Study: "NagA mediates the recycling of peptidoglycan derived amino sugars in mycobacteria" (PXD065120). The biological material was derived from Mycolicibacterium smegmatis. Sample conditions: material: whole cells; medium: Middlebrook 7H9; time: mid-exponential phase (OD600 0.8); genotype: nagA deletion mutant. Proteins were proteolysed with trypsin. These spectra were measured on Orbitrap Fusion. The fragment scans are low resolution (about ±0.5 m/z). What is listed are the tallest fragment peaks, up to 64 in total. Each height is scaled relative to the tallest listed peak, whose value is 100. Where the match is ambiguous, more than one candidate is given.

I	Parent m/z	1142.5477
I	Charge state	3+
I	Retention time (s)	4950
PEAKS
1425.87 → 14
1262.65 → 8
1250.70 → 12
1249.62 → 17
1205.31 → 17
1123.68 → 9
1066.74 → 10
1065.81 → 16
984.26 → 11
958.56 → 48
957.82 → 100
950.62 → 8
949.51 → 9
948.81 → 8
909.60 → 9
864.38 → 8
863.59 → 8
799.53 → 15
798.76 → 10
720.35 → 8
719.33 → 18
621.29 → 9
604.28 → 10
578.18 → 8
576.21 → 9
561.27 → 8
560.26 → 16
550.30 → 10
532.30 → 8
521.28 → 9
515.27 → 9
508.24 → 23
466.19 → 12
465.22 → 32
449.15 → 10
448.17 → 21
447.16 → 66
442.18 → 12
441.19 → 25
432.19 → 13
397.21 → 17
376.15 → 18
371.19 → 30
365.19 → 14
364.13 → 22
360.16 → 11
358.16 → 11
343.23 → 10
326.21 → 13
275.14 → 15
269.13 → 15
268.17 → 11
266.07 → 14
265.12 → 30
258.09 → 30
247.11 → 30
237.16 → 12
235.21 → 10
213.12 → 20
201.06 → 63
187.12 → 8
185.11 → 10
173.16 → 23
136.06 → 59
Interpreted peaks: 371.19 (y3 +HSK), 508.24 (y4 +H), 621.29 (y5 +L), 1249.62 (y11), 863.59 (y15 2+), 576.21 (y15 3+), 984.26 (y18 2+ +GAL), 1065.81 (y19 2+ +Y), 201.06 (b2 +AE), 364.13 (b3 +Y), 465.22 (b4 +T), 578.18 (b5 +L), 604.28 (y5-NH3), 447.16 (b4-H2O), 560.26 (b5-H2O), 173.16 (a2), 550.30 (a5), 136.06 (imm(Y)), 448.17 (b4-H2O iso1), 466.19 (b4 iso1), 1250.70 (y11 iso1)
Leading candidate: AEYTLPDLDYDYGALEPHISGQINELHHSK, probability 90%
Mods: none
Bond coverage: 11 of 29
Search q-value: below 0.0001
Neutral mass: 3424.621 Da
Order not fixed by the main ion series: A1-E2, P6-D11, G13-L15, E16-I19, S20-E25, H28-K30